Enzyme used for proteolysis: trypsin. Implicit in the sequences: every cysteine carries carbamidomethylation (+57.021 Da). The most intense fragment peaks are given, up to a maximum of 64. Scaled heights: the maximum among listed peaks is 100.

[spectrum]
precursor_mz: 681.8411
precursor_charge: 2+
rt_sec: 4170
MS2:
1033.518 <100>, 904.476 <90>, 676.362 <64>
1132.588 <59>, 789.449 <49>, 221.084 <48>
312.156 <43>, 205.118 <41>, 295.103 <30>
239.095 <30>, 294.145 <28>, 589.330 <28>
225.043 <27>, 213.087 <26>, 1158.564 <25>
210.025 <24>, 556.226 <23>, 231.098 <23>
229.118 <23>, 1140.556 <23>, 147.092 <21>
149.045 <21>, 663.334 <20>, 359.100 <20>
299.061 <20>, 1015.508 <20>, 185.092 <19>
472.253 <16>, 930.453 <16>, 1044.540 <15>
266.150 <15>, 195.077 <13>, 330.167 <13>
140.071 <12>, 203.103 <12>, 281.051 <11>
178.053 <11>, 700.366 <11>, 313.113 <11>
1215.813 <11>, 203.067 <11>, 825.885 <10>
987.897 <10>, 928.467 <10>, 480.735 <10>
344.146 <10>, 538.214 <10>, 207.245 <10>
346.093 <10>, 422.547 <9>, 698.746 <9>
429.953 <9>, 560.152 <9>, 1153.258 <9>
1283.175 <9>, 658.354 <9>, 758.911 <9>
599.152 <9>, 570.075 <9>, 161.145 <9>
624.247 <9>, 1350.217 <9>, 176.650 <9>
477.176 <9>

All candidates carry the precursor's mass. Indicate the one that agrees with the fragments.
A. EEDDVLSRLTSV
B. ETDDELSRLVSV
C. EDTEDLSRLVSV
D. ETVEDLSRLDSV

Answer: D, ETVEDLSRLDSV.

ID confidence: secure, 99%
Marked peaks:
203.067 internal DS
203.103 a2
205.118 y2
213.087 b2-H2O
229.118 internal VE
231.098 b2
312.156 b3-H2O
330.167 b3
344.146 internal VED
472.253 internal DLSR
556.226 b5-H2O
589.330 y5
658.354 y6-H2O
676.362 y6
789.449 y7
904.476 y8
930.453 b8
1015.508 y9-H2O
1033.518 y9
1132.588 y10
1140.556 b10-H2O
1158.564 b10